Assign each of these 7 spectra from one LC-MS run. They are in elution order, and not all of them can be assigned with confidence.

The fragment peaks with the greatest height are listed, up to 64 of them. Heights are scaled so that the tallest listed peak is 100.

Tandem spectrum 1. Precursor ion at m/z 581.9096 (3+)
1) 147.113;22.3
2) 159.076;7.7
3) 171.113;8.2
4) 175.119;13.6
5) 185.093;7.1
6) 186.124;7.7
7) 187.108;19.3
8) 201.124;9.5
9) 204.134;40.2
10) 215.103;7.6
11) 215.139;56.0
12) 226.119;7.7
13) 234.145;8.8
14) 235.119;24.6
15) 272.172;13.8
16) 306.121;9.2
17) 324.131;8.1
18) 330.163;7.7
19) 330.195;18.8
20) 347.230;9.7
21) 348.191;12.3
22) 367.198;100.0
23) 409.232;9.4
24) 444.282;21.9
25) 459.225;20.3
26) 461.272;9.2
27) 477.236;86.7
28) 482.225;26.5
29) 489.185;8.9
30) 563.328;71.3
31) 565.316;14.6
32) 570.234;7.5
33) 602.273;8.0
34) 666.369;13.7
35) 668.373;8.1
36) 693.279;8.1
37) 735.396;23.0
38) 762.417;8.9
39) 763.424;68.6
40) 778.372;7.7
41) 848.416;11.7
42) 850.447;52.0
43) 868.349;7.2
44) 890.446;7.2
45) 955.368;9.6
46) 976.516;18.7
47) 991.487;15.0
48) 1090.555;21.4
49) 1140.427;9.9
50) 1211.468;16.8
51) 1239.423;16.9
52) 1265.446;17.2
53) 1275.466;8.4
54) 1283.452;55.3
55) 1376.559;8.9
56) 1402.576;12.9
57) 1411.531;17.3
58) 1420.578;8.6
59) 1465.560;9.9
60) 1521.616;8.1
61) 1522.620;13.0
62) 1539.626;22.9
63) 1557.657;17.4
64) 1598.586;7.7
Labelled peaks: {"y1 +K": 147.113, "y3 +SN": 348.191, "y4 +I": 461.272, "y13": 1420.578, "y14 +H": 1557.657, "b3 +GEH": 324.131, "b9": 868.349, "b12 +VYD(ca)": 1283.452, "y13-H2O": 1402.576, "y14-H2O": 1539.626, "b3-H2O": 306.121, "b12-H2O": 1265.446, "b14-H2O": 1465.560, "a2": 159.076}
Match: GEHTEAEGGVYDISNK with a calcium ion in place of two protons (+37.947 Da) (unlocalised)
Reliability: 0.30

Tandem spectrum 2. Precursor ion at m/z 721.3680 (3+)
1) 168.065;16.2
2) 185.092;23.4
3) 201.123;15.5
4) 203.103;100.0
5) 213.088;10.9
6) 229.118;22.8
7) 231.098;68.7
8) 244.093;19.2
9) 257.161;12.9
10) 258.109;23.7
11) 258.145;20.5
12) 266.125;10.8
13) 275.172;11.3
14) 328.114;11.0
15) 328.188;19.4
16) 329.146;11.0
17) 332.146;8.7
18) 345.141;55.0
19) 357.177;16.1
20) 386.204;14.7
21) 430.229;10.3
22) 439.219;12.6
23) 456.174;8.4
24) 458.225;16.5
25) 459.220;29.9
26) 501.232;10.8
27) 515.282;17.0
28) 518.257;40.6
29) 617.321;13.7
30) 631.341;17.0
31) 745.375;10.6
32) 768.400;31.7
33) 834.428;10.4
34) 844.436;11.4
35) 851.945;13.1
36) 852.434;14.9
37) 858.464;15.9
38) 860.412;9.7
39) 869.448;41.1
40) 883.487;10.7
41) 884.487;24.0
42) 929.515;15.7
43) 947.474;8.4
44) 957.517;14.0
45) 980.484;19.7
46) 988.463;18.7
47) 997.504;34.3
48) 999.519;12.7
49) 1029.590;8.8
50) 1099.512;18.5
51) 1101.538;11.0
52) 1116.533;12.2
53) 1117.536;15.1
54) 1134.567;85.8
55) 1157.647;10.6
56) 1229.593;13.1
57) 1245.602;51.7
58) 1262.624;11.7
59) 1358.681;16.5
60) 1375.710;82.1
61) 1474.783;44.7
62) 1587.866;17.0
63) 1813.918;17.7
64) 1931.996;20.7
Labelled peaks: {"y2 +QK": 275.172, "y4 +NE": 518.257, "y5 +I": 631.341, "y6 +H": 768.400, "y7 +T": 869.448, "y8 +Q": 997.504, "y9 +H": 1134.567, "y10 +Q": 1262.624, "y11 +L": 1375.710, "y12 +V": 1474.783, "y13 +I": 1587.866, "y14(2+) +D": 851.945, "y16 +TQ": 1931.996, "b2 +TE": 231.098, "b3 +T": 332.146, "y2-H2O": 257.161, "y2-NH3": 258.145, "y3-H2O": 386.204, "y4-NH3": 501.232, "y8-NH3": 980.484, "y9-NH3": 1117.536, "y10-NH3": 1245.602, "y11-NH3": 1358.681, "y15-NH3": 1813.918, "b2-H2O": 213.088, "a2": 203.103, "internal DI-CO": 201.123, "internal DI": 229.118, "internal QD": 244.093, "internal EQ": 258.109, "internal QH": 266.125, "internal DIV": 328.188, "internal TQD": 345.141, "internal QDI": 357.177, "internal TQDI": 458.225}
Match: TETQDIVLQHQTHINEQK
Reliability: 0.99

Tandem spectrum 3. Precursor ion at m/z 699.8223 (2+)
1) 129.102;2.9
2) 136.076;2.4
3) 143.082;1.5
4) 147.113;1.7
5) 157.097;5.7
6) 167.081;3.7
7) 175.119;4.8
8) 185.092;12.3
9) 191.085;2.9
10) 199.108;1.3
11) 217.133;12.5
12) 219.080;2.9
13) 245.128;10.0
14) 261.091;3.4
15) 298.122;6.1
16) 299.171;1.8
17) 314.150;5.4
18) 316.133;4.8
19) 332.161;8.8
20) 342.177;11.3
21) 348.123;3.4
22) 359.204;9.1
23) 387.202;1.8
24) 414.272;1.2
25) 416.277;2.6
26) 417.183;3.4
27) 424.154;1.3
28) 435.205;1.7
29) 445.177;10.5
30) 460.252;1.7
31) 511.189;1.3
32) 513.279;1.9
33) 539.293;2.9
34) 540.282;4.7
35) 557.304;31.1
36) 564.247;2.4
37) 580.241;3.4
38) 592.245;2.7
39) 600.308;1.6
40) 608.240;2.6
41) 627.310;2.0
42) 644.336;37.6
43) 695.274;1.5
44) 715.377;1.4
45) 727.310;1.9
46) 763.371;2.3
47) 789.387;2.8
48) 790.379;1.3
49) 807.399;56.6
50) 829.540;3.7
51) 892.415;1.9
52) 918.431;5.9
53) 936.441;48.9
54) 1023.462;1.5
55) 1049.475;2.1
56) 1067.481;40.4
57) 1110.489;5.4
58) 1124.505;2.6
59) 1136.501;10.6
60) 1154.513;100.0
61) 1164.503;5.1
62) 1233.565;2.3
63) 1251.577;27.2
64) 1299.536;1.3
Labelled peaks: {"y1 +R": 175.119, "y3 +PS": 359.204, "y4 +T": 460.252, "y5 +P": 557.304, "y6 +S": 644.336, "y7 +Y": 807.399, "y8 +E": 936.441, "y9 +M": 1067.481, "y10 +S": 1154.513, "y11 +P": 1251.577, "b2 +FP": 245.128, "b3 +S": 332.161, "b5 +ME": 592.245, "y3-NH3": 342.177, "y5-H2O": 539.293, "y5-NH3": 540.282, "y6-NH3": 627.310, "y7-H2O": 789.387, "y7-NH3": 790.379, "y8-H2O": 918.431, "y9-H2O": 1049.475, "y10-H2O": 1136.501, "y11-H2O": 1233.565, "b3-H2O": 314.150, "a2": 217.133, "a5": 564.247, "internal PS-CO": 157.097, "internal PS-H2O": 167.081, "internal PS": 185.092, "internal SM-CO": 191.085, "internal PT": 199.108, "internal SM": 219.080, "internal ME": 261.091, "internal PSM-H2O": 298.122, "internal PSM": 316.133, "internal SME": 348.123, "internal MEY": 424.154, "internal PSME": 445.177, "internal SMEY": 511.189, "internal PSMEY": 608.240, "internal PSMEYS": 695.274, "immonium Y": 136.076}
Match: FPSMEYSPTPSR
Reliability: 0.99

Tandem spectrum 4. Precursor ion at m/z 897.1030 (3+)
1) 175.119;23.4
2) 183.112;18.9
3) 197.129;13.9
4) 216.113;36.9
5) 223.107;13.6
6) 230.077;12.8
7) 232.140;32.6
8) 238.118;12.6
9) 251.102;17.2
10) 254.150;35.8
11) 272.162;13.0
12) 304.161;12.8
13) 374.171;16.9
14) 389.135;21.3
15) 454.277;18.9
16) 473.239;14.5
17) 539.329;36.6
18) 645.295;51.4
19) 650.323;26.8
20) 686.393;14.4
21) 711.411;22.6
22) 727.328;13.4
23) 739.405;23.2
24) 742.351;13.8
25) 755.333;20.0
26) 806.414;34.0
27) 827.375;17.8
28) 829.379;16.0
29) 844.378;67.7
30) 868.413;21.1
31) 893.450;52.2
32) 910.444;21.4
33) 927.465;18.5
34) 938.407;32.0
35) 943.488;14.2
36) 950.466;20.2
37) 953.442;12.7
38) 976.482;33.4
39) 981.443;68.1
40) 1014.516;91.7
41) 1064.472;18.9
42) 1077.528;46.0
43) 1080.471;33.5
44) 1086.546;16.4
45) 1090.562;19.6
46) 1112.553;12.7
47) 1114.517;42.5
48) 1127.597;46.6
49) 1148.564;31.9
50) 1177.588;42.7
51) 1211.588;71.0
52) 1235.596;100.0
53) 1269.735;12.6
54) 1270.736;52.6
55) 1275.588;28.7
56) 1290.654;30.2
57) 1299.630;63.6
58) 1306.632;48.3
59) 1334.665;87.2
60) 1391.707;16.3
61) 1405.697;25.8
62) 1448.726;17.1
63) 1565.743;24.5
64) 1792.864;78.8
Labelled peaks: {"y4": 454.277, "y7 +SGL": 711.411, "y10 +STD": 1014.516, "y11 +I": 1127.597, "y12 +Y": 1290.654, "y13 +T": 1391.707, "b5": 645.295, "b9": 1080.471, "a1": 216.113}
Match: (cam)-WSTNVYSQGAFTYISTDSGLGHIK
Reliability: 0.40

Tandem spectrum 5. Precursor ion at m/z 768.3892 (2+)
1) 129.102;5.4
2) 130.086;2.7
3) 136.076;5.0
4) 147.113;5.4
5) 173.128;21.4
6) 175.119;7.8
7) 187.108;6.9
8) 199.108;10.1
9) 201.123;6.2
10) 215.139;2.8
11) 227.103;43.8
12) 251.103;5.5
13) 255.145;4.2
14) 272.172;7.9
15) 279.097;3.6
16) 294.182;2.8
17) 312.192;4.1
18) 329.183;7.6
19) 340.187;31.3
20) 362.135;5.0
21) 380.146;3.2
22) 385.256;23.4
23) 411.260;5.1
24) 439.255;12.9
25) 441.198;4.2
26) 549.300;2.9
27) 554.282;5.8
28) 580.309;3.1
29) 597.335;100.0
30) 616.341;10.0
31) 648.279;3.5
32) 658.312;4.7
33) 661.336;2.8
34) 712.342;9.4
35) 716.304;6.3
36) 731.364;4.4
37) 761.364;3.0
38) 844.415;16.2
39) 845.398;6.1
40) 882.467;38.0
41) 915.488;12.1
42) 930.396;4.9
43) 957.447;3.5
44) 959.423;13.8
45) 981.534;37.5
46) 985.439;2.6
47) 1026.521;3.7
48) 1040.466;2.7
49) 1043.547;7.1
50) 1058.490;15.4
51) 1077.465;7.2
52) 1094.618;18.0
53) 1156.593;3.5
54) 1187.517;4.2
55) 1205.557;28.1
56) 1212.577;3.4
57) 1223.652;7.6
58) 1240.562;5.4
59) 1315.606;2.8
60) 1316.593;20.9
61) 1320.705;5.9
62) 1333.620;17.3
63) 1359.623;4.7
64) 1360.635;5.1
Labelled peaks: {"y1 +R": 175.119, "y6": 616.341, "y7 +N(deam)": 731.364, "y9 +AL": 915.488, "y10 +Q": 1043.547, "b2 +DY": 279.097, "b3 +T": 380.146, "y10-NH3": 1026.521, "b3-H2O": 362.135, "a2": 251.103, "immonium Y": 136.076}
Match: DYTLQALN(deam)GLGVDR
Reliability: 0.80

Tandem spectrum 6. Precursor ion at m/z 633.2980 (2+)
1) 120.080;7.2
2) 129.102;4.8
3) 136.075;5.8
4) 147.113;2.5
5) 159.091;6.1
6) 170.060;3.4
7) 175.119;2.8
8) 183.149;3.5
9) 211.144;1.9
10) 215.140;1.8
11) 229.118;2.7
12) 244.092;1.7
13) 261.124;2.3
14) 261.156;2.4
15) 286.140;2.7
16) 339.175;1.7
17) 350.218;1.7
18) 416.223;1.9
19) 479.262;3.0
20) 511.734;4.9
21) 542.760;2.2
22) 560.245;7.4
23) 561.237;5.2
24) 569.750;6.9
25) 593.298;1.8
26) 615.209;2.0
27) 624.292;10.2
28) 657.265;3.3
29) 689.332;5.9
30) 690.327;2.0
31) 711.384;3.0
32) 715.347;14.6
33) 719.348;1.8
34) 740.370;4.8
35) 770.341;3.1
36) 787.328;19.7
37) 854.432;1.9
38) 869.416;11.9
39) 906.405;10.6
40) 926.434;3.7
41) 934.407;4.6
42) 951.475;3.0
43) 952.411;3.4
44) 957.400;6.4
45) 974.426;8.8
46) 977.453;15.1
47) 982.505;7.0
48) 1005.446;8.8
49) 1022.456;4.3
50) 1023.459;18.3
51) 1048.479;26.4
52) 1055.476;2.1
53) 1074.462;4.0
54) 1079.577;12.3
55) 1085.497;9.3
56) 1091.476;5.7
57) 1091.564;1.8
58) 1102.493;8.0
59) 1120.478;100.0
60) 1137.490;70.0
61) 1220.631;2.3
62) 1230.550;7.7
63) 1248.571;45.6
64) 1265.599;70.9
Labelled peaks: {"y1 +K": 147.113, "y2 +N": 261.156, "y4 +FA": 479.262, "b2 +YP": 261.124, "b6": 787.328, "b7 +F": 934.407, "b8 +A": 1005.446, "y1-H2O": 129.102, "y5-NH3": 615.209, "y9-NH3": 1085.497, "y9-H2O(2+)": 542.760, "a7": 906.405, "p-H2O(2+)": 624.292, "immonium F": 120.080, "immonium Y": 136.075}
Match: YPLFLDFANK + a calcium ion in place of two protons (+37.947 Da) (site open)
Reliability: 0.30

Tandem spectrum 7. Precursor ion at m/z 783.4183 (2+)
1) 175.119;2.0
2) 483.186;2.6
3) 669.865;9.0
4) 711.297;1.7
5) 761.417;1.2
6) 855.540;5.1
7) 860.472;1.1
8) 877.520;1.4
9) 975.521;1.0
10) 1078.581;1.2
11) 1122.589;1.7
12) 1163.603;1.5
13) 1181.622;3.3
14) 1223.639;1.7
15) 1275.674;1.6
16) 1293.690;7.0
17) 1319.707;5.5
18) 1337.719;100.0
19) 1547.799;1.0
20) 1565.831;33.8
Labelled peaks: {"y1 +R": 175.119, "y9": 855.540, "y13": 1337.719, "b6": 711.297, "y10-NH3": 975.521, "y11-NH3": 1122.589, "y12-NH3": 1223.639, "y13-H2O": 1319.707, "p": 1565.831, "internal PTFD(na)": 483.186}
Match: IDPTFDVVAIAGLGR, carrying a sodium ion in place of a proton (+21.982 Da) at an undetermined site
Reliability: 0.40

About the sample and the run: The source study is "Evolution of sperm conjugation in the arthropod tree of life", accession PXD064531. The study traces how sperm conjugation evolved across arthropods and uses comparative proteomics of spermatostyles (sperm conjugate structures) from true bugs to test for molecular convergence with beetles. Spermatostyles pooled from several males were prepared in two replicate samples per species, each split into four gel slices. Experimental condition: organism: Cuerna striata; material: spermatostyles (pooled from several males); extract: SDS-PAGE gel slice, in-gel tryptic digest; fraction: gel slice 3. Digestion: trypsin. Run on Orbitrap Fusion Lumos.